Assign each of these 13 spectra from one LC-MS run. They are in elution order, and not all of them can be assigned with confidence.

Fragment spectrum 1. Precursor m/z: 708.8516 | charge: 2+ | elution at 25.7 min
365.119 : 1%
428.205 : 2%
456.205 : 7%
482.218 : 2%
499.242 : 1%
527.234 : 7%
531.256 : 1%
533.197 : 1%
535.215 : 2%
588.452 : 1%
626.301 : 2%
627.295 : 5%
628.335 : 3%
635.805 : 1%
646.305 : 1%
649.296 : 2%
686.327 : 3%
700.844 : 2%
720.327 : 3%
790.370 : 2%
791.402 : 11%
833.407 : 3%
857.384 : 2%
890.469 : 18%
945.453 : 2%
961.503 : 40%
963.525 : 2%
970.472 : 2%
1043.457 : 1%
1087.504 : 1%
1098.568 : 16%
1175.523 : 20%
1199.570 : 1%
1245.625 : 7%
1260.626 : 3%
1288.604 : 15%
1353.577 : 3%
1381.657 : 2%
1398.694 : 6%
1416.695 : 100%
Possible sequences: no peptide assigned
Measured neutral mass: 1415.689 Da

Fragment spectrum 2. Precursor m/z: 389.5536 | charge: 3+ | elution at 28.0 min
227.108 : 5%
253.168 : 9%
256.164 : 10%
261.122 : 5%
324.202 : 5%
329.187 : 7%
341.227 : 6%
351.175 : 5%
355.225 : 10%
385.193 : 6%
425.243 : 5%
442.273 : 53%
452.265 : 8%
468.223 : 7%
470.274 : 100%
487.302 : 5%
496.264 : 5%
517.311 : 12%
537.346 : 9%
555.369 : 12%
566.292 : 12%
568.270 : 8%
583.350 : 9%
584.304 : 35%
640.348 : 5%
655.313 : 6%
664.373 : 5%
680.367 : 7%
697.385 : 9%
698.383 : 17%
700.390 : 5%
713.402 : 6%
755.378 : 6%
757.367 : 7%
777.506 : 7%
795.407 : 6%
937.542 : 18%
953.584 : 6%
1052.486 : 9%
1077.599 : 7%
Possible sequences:
1. LRAEIEGVKK and an aluminium ion in place of three protons (+23.958 Da), position not fixed by the fragments | 0.40
2. none of these | 0.60
Measured neutral mass: 1165.639 Da
Assigned peaks:
- 253.168: b2-NH3
- 324.202: b3-NH3
- 341.227: b3
- 452.265: b4-H2O
- 470.274: b4
- 566.292: y5-H2O
- 583.350: b5
- 584.304: y5
- 680.367: y6-NH3
- 697.385: y6

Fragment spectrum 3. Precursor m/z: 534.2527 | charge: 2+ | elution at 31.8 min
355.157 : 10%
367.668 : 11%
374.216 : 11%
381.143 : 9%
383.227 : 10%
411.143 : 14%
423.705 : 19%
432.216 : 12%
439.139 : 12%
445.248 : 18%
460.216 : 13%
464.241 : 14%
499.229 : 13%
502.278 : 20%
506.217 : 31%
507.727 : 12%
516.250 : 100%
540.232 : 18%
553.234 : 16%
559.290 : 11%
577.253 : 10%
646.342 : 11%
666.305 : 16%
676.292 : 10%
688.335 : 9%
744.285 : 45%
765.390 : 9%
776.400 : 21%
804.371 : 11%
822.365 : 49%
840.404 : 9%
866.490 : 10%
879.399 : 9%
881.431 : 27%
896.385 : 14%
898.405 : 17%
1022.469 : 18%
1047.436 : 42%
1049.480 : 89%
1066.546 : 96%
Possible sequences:
1. EGDLIAAQAR plus an aluminium ion in place of three protons (+23.958 Da), site not determined | 0.90
Protein: Prelamin-A/C (LMNA, P02545) | Measured neutral mass: 1066.491 Da
Assigned peaks:
- 374.216: y3
- 411.143: a4
- 432.216: y8-H2O^2
- 439.139: b4
- 445.248: y4
- 676.292: b7-H2O
- 822.365: b8
- 881.431: y8

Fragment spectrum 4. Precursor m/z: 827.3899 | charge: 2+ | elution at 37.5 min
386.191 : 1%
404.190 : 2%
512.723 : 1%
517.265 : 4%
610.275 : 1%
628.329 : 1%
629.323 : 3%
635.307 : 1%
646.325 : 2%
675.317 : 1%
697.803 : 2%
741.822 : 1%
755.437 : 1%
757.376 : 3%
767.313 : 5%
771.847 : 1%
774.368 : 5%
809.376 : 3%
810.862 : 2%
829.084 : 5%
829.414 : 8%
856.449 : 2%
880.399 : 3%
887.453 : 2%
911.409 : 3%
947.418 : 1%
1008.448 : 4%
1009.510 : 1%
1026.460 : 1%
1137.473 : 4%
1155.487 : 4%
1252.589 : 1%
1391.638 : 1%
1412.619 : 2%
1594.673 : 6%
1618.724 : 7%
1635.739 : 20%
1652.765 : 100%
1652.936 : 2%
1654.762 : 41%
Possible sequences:
1. LQEKEDLQELNDR and an aluminium ion in place of three protons (+23.958 Da), position not fixed by the fragments | 0.90
Protein: Prelamin-A/C (LMNA, P02545) | Measured neutral mass: 1652.765 Da
Assigned peaks:
- 404.190: y3
- 517.265: y4
- 628.329: b5
- 646.325: y5
- 697.803: y11-H2O^2
- 767.313: b6
- 774.368: y6
- 880.399: b7
- 887.453: y7
- 1008.448: b8
- 1026.460: y8
- 1137.473: y9-H2O
- 1155.487: y9
- 1412.619: y11

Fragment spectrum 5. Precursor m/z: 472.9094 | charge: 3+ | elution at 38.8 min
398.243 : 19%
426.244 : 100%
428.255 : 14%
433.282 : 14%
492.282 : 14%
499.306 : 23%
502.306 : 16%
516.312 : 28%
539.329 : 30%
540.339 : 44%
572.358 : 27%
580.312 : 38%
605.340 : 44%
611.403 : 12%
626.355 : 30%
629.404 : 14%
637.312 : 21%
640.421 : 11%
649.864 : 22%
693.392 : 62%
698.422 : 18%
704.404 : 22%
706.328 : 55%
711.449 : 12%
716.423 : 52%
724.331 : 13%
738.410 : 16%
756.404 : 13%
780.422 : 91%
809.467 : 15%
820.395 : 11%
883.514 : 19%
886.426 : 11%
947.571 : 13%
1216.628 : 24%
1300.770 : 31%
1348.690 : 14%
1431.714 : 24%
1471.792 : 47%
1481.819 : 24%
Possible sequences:
1. RSS[+79.9663]LLSLM[+15.9949]TGKK | 0.65
2. RS[+79.9663]SLLSLM[+15.9949]TGKK | 0.25
3. none of these | 0.10
Protein: Rab11 family-interacting protein 1 (RAB11FIP1, Q6WKZ4) | Measured neutral mass: 1415.706 Da
Assigned peaks under the best match:
- 426.244: b4-H3PO4
- 433.282: y4
- 516.312: y5-CH4SO
- 539.329: b5-H3PO4
- 580.312: y5
- 626.355: b6-H3PO4
- 637.312: b5
- 693.392: y6
- 706.328: b6-H2O
- 716.423: y7-CH4SO
- 724.331: b6
- 780.422: y7
- 820.395: b7-NH3

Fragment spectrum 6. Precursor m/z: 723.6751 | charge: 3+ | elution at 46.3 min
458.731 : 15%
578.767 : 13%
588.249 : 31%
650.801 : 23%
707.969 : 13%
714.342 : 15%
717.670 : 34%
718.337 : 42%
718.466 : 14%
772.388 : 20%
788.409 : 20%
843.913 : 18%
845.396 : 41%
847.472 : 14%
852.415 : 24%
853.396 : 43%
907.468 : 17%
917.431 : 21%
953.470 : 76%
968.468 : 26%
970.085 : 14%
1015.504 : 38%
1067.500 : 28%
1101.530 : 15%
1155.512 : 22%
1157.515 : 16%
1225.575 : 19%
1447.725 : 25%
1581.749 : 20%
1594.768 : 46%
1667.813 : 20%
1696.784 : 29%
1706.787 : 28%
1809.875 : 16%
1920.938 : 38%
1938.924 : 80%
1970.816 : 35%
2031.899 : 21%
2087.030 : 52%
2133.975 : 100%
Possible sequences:
1. TEELN[+0.9840]KEVASNTEM[+15.9949]IQTSK | 0.90
Modifications: deamidation on N5 and oxidation on M14 | Error: -5.5 ppm | Protein: Keratin, type I cytoskeletal 15 (KRT15, P19012) | Measured neutral mass: 2168.003 Da
Assigned peaks:
- 588.249: b5
- 650.801: b12-NH3^2
- 717.670: p-H2O^3
- 718.337: y13-H2O^2
- 788.409: y7-CH4SO
- 845.396: b7
- 852.415: y7
- 953.470: y8
- 1015.504: b9
- 1067.500: y9
- 1225.575: y11
- 1581.749: y14
- 1696.784: y15
- 1706.787: b15
- 1809.875: y16
- 1920.938: y17-H2O
- 1938.924: y17

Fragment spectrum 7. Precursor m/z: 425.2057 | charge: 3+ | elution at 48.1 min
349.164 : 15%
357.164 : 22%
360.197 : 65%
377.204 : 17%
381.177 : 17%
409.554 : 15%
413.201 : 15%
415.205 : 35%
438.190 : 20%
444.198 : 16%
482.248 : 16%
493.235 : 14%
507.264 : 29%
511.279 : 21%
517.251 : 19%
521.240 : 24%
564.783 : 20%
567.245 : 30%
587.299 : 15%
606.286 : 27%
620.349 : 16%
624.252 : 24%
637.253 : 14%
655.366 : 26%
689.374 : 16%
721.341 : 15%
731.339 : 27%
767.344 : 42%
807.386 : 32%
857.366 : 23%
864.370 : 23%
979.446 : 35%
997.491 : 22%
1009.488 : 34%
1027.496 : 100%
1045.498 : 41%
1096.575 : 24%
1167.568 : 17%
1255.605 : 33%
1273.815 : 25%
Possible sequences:
1. DIKGESLFQGR, carrying an aluminium ion in place of three protons (+23.958 Da) at an undetermined site | 0.90
Protein: Tumor-associated calcium signal transducer 2 (TACSTD2, P09758) | Measured neutral mass: 1272.595 Da
Assigned peaks:
- 360.197: y3
- 381.177: b3
- 438.190: b4
- 507.264: y4
- 511.279: y9^2
- 567.245: b5
- 620.349: y5
- 689.374: y6-H2O
- 767.344: b7

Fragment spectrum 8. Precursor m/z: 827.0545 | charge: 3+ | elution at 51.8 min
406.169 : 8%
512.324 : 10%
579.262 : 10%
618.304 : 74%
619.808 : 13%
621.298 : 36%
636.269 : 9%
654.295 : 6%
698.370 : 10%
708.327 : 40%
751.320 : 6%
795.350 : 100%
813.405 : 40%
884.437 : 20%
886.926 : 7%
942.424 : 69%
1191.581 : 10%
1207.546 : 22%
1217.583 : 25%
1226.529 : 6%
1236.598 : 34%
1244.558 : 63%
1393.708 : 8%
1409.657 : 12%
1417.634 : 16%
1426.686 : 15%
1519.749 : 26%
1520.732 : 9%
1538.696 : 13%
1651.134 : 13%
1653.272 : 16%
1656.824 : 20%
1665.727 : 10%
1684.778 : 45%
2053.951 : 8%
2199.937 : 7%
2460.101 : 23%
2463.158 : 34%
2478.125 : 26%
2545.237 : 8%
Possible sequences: no reliable match
Measured neutral mass: 2478.142 Da

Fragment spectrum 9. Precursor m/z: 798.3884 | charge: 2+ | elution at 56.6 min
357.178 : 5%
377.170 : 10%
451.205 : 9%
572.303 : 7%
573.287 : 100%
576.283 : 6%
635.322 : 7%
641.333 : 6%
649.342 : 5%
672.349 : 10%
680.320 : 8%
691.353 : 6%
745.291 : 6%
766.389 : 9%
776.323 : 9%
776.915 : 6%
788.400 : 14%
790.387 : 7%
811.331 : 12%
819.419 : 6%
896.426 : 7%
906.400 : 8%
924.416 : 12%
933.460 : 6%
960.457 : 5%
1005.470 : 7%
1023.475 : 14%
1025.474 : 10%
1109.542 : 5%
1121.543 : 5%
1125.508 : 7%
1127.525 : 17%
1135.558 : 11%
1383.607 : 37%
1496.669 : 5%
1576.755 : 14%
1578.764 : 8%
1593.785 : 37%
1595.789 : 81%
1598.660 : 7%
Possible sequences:
1. IVTM[+15.9949]DSNFVPVN[+0.9840]DK | 0.80
2. none of these | 0.20
Measured neutral mass: 1594.762 Da
Assigned peaks:
- 377.170: y3
- 573.287: y5
- 672.349: y6
- 819.419: y7
- 906.400: b8-H2O
- 924.416: b8
- 933.460: y8
- 1005.470: b9-H2O
- 1023.475: b9
- 1383.607: y12

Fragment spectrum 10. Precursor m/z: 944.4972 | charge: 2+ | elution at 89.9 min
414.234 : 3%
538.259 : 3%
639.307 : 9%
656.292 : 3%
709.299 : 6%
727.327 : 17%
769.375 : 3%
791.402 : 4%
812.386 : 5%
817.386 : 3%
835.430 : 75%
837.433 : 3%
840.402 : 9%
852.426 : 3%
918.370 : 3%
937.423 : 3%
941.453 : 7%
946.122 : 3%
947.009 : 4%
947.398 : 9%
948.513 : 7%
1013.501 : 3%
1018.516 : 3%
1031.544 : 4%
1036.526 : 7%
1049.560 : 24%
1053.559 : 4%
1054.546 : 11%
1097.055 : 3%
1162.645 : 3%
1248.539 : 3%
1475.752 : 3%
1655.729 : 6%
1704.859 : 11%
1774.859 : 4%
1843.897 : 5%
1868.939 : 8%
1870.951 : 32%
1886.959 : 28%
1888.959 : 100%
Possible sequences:
1. LATQS[-18.0106]NEITIPVTFESR | 0.40
2. LATQSNE[-18.0106]ITIPVTFESR | 0.35
3. LAT[-18.0106]QSNEITIPVTFESR | 0.10
4. none of these | 0.15
Protein: Heat shock protein beta-1 (HSPB1, P04792) | Measured neutral mass: 1886.980 Da
Assigned peaks under the best match:
- 414.234: b4
- 538.259: y4
- 639.307: y5
- 835.430: y7
- 852.426: y15^2
- 948.513: y8
- 1031.544: y9-H2O
- 1036.526: b10-NH3
- 1049.560: y9
- 1053.559: b10
- 1162.645: y10

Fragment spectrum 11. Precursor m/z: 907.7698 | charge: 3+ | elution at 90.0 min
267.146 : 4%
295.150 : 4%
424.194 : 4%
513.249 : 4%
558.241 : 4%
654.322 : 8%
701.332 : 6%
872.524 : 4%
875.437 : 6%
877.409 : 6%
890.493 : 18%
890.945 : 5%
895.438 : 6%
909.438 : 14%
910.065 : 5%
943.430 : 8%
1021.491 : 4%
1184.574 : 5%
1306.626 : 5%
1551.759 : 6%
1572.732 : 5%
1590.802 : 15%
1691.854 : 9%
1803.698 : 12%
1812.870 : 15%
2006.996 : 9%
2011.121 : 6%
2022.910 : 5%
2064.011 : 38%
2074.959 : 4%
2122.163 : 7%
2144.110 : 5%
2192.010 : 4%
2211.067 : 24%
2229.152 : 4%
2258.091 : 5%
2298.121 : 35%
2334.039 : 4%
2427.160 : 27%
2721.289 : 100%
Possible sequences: none found
Measured neutral mass: 2720.288 Da

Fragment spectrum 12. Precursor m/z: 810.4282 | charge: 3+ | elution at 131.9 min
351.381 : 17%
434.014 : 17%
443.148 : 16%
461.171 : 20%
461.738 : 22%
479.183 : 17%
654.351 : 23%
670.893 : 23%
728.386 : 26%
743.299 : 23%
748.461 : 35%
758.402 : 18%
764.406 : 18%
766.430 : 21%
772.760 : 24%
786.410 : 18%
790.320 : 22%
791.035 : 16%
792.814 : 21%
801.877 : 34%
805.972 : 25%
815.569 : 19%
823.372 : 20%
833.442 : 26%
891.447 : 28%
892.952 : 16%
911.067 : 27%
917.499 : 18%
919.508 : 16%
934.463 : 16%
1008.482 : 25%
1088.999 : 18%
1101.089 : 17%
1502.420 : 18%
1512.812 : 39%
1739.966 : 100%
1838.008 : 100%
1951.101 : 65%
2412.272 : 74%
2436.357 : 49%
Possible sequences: no peptide assigned
Measured neutral mass: 2428.263 Da

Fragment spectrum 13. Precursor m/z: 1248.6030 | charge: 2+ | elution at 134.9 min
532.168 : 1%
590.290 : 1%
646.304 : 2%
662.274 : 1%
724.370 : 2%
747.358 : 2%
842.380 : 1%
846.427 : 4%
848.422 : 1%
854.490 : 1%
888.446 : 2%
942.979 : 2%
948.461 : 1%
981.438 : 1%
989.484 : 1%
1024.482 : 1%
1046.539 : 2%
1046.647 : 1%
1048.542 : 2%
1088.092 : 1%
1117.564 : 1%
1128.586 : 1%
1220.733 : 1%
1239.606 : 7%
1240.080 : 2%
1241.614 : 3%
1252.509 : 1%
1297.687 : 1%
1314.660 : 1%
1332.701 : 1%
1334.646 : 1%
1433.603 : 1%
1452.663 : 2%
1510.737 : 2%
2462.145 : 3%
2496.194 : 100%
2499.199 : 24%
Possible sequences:
1. QAADM[+31.9898]ILLDDNFASIVTGVEEGR | 0.40
2. none of these | 0.60
Measured neutral mass: 2495.191 Da
Assigned peaks:
- 532.168: b5-NH3
- 646.304: y6
- 662.274: b6
- 747.358: y7
- 846.427: y8
- 888.446: b8
- 1046.539: y10
- 1117.564: y11
- 1239.606: p-H2O^2
- 1240.080: p-NH3^2
- 1433.603: b13-NH3

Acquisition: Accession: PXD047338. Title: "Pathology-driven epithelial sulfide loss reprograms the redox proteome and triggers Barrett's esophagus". The sample is from Homo sapiens. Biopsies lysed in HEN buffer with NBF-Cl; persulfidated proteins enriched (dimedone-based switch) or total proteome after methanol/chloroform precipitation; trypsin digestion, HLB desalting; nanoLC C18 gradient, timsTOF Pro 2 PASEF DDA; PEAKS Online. The sample: material: esophageal biopsy. The digesting enzyme was trypsin. MS instrument: timsTOF Pro 2.